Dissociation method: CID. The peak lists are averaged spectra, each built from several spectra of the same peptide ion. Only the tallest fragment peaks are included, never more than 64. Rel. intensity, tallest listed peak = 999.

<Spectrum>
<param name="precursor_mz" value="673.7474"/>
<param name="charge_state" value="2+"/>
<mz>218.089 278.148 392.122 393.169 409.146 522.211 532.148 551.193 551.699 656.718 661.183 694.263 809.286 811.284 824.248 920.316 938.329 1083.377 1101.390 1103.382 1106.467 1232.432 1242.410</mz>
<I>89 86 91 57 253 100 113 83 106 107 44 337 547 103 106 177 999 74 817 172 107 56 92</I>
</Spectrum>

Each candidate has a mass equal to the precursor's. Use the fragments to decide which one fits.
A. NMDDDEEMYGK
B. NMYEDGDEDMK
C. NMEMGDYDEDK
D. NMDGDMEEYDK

B

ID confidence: 99%
Fragment annotation: y2 (278.148), y3 (393.169), y4 (522.211), y6 (694.263), y7 (809.286), y8 (938.329), y9 (1101.390), y9++ (551.193), y10 (1232.432), b3 (409.146), y8-H2O (920.316), y9-H2O (1083.377), b3-NH3 (392.122), a2 (218.089), y9++ M+1 (551.699)